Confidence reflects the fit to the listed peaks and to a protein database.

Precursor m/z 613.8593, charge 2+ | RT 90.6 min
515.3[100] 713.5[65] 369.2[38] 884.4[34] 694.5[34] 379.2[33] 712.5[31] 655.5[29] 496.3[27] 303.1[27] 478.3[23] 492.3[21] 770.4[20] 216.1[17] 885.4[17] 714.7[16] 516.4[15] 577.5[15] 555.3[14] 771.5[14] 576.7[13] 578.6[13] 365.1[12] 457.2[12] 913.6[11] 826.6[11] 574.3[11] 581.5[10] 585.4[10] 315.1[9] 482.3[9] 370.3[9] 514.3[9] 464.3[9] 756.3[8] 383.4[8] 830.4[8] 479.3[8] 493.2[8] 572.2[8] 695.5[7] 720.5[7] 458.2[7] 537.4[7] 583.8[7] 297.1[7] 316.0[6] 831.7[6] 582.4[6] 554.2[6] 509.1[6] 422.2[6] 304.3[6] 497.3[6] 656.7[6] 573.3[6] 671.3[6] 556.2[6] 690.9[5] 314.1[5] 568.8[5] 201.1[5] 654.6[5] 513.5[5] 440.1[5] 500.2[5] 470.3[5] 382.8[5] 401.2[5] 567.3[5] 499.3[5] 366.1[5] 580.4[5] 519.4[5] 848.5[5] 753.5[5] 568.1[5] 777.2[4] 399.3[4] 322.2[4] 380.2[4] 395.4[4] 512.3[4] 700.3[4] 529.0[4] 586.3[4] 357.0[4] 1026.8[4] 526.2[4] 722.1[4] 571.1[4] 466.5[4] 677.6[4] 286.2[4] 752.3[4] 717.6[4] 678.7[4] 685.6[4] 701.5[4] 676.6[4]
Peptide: SILSLVVPDQR
Confidence: confident, 99%
Mods: none
Molecular formula: C54H95N15O17
Explained intensity: 33%
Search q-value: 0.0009
Measured neutral mass: 1225.704 Da
Order not fixed by the main ion series: S1-I2, P8-D9, Q10-R11
Ions assigned:
m/z 201.1: b2
m/z 303.1: y2
m/z 383.4: b4-H2O
m/z 496.3: b5-H2O
m/z 514.3: b5
m/z 515.3: y4
m/z 516.4: y4 iso1
m/z 694.5: b7-H2O
m/z 712.5: b7
m/z 713.5: y6
m/z 714.7: y6 iso1
m/z 826.6: y7
m/z 913.6: y8

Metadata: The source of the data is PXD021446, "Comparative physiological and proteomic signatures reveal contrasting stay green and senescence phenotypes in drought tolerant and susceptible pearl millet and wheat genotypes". The study covers Triticum aestivum and [Pennisetum] glaucum subsp. monodii. Conditions of this sample: extract: total protein, SDS-PAGE pre-fractionated, in-gel tryptic digest. Proteins were proteolysed with trypsin. Mass spectrometer: LTQ Orbitrap Elite. Fragmentation method: CID. The fragment scans are low resolution (about ±0.5 m/z).